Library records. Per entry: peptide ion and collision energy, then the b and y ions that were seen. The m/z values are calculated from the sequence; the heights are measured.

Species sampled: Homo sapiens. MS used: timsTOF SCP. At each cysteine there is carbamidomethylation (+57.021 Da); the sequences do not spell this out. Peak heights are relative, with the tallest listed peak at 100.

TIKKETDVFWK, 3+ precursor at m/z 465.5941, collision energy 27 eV
333.192	24	y2
480.261	100	y3
526.774	54	y8(2+)
579.329	38	y4
590.822	35	y9(2+)
795.404	37	y6
816.446	44	b7
915.515	11	b8
924.446	29	y7
1052.541	21	y8

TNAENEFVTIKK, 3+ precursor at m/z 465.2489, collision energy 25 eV
275.208	24	y2
287.135	16	b3
294.708	38	y5(2+)
368.242	33	y6(2+)
388.292	19	y3
416.178	13	b4
489.340	80	y4
489.785	60	y8(2+)
530.221	47	b5
554.306	33	y9(2+)
588.408	100	y5
589.824	46	y10(2+)
646.846	36	y11(2+)
659.263	22	b6
735.476	52	y6
806.332	21	b7
864.519	19	y7
905.400	13	b8
978.562	23	y8
1006.448	14	b9
1107.604	3	y9

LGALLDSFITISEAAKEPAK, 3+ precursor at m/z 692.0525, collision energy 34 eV
242.150	100	b3
315.203	50	y3
468.318	65	b5
572.340	49	y5
643.377	34	y6
803.920	8	y15(2+)
817.445	53	b8
860.462	49	y16(2+)
930.529	47	b9
1144.661	49	b11

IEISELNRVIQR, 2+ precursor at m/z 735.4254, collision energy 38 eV
243.134	63	b2
303.178	100	y2
356.218	61	b3
416.262	63	y3
443.250	35	b4
515.330	59	y4
572.293	97	b5
785.474	50	y6
799.420	98	b7
898.558	50	y7
1027.601	29	y8
1054.589	58	b9
1114.633	57	y9
1295.732	37	b11

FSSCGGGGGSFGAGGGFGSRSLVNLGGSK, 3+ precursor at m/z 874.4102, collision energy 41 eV
461.272	70	y5
539.192	65	b5
575.315	44	y6
587.831	8	y12(2+)
653.235	57	b7
674.383	88	y7
767.278	77	b9
782.416	61	y17(2+)
810.926	91	y18(2+)
884.460	65	y19(2+)
927.977	98	y20(2+)
1013.509	66	y23(2+)
1042.019	94	y24(2+)
1070.530	82	y25(2+)
1194.543	100	b27(2+)